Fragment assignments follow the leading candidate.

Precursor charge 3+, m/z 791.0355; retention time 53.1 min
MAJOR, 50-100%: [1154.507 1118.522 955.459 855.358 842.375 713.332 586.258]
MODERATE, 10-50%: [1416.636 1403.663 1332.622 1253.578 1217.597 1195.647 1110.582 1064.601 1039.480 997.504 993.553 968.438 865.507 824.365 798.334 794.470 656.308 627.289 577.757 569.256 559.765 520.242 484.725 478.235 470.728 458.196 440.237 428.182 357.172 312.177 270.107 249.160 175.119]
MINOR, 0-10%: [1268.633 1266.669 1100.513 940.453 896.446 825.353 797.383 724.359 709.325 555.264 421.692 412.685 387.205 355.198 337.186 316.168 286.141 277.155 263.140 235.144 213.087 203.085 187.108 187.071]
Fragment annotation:
175.119 y1+
312.177 y2+
440.237 y3+
555.264 y4+
656.308 y5+
713.332 y6+
357.172 y6++
842.375 y7+
421.692 y7++
955.459 y8+
478.235 y8++
1118.522 y9+
559.765 y9++
1217.597 y10+
1332.622 y11+
1403.663 y12+
458.196 b4+
586.258 b6+
798.334 b8+
855.358 b9+
428.182 b9++
968.438 b10+
484.725 b10++
1039.480 b11+
520.242 b11++
1154.507 b12+
577.757 b12++
1253.578 b13+
627.289 b13++
1416.636 b14+
824.365 y7-H2O+
825.353 y7-NH3+
412.685 y7-H2O++
1100.513 y9-H2O+
940.453 a10+
187.071 int AD
213.087 int PD
235.144 int VY-CO
249.160 int YL-CO
263.140 int VY
270.107 int PDG
277.155 int YL
286.141 int DGI
569.256 int PDGIAD
Candidate sequences:
1. DRADGAPDGIADVYLEGTDQHR - almost certain, 99%
Modified residues: none
Molecular formula: C98H151N31O38
Mass error: +0.4 ppm
Explained intensity: 86%
Bonds covered: 16 of 21
Protein: Isoleucine--tRNA ligase (ileS, A1B835)
Protein positions: 608-629
Observed mass: 2370.085 Da
Residues whose order the peaks leave open: D1-D4, G5-A6, P7-D8
Apparently also in the isolation window: MAIAMAQAGGIGVVHR/2 at m/z 791.42, with b2+ 203.085, b3+ 316.168, b4+ 387.205, y10+ 993.553, y11+ 1064.601, y13+ 1266.669

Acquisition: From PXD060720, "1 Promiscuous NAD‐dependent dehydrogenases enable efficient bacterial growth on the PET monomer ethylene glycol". Sampled organism(s): Paracoccus denitrificans SD1. Sample details: material: cells. The protease here was trypsin. Instrument: Orbitrap Exploris 480; fragmentation: HCD.